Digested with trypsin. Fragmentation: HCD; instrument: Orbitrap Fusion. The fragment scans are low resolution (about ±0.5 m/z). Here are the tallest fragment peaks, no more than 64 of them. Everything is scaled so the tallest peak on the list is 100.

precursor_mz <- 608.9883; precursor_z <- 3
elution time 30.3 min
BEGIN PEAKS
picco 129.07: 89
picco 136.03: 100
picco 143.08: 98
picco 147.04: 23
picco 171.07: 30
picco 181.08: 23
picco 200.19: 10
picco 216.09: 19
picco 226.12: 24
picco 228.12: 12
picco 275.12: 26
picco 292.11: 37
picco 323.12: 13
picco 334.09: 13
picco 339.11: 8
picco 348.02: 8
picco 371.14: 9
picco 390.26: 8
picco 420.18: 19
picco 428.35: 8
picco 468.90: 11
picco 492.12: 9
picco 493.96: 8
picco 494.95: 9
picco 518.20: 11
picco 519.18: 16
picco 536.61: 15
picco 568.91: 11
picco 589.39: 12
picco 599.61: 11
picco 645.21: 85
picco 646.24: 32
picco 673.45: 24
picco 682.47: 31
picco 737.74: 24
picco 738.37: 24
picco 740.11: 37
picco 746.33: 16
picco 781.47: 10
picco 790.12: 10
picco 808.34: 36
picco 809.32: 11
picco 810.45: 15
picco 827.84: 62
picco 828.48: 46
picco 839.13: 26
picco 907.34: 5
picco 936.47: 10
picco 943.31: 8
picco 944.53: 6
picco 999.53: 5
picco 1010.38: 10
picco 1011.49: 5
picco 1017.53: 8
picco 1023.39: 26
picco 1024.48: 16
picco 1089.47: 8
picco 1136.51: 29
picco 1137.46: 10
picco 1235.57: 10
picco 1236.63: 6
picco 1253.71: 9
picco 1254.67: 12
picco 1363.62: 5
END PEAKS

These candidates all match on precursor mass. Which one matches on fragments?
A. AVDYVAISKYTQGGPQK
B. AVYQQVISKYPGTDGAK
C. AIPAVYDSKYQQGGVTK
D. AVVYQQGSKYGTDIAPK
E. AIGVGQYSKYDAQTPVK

B, peptide AVYQQVISKYPGTDGAK.

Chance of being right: 99%
Annotated peaks: y1-H2O = 129.07; immonium Y = 136.03; a2 = 143.08; y1 = 147.04; b2 = 171.07; y3 = 275.12; y7^2 = 323.12; b3 = 334.09; y4 = 390.26; y9^2 = 468.90; y11^2 = 568.91; y7 = 645.21; y7+i = 646.24; y13-H2O^2 = 673.45; y13^2 = 682.47; y14^2 = 746.33; y8 = 808.34; y8+i = 809.32; y15^2 = 827.84; y9 = 936.47; b9-H2O = 999.53; b9 = 1017.53; y10 = 1023.39; y10+i = 1024.48; y11 = 1136.51; y11+i = 1137.46; y12 = 1235.57; y12+i = 1236.63; y13 = 1363.62